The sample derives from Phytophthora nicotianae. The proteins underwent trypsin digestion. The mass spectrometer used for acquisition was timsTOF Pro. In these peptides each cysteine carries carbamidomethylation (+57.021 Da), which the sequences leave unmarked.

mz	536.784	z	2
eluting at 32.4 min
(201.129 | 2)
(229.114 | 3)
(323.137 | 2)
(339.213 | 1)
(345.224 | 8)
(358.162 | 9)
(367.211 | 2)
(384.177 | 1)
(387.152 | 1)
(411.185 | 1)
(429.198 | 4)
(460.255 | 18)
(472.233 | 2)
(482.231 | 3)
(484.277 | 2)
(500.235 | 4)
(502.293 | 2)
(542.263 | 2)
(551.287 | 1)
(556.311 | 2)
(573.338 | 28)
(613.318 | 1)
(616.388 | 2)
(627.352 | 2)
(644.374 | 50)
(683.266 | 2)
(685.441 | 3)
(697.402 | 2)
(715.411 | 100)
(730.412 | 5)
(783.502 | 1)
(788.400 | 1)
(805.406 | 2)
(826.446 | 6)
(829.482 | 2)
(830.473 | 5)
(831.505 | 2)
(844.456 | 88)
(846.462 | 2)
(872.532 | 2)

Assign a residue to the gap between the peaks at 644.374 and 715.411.
Here the gap is 71.037, a match for alanine (A) with its residue mass of 71.037.

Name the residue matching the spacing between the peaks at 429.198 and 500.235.
Between the peaks lies a gap of 71.037, matching alanine (A), for which the residue mass is 71.037.

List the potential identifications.
DLEAALDGLR (secure, 99%)

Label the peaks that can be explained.
229.114 (b2+); 345.224 (y3+); 358.162 (b3+); 411.185 (b4-H2O+); 429.198 (b4+); 460.255 (y4+); 482.231 (b5-H2O+); 500.235 (b5+); 556.311 (y5-NH3+); 573.338 (y5+); 613.318 (b6+); 627.352 (y6-NH3+); 644.374 (y6+); 697.402 (y7-H2O+); 715.411 (y7+); 826.446 (y8-H2O+); 844.456 (y8+)